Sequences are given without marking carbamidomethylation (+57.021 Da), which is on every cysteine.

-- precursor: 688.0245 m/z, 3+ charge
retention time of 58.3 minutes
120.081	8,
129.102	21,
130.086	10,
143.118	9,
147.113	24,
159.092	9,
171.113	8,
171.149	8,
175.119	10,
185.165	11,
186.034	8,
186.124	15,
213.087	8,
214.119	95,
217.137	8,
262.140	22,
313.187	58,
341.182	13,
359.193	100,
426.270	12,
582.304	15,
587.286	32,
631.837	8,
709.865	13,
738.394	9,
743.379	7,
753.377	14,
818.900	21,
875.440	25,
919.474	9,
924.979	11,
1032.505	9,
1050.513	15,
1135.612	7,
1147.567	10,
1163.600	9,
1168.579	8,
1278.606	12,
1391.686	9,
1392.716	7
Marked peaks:
147.11 y(1)
262.14 y(2)
359.19 y(3)
587.29 y(5)
743.38 y(7)
1168.58 y(11)
709.87 y(13)(2+)
753.38 y(14)(2+)
818.90 y(15)(2+)
875.44 y(16)(2+)
924.98 y(17)(2+)
214.12 b(2)
313.19 b(3)
426.27 b(4)
738.39 b(14)(2+)
129.10 y(1)-H2O
130.09 y(1)-NH3
341.18 y(3)-H2O
186.12 a(2)
143.12 int LG-CO
171.11 int LG
213.09 int PD
Ranking:
* (carb)-AVVLMSHLGRPDGVPMPDK - 0.99
Formula: C89H148N26O26S2 | Mass error: +0.8 ppm | Matched intensity: 76% | Source protein: Phosphoglycerate kinase 2 (PGK2, P07205) | Position in protein: 57-75 | Protein's organism: Homo sapiens

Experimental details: The sample material stems from Homo sapiens. Recorded for this sample: clinical group: histologically normal; time: adult; material: monocytes; extract: basic reversed-phase peptide fractionation; method: basic reversed-phase fractionation, LTQ Orbitrap Elite; fraction: 05. The digest was prepared with trypsin. Fragmentation: HCD.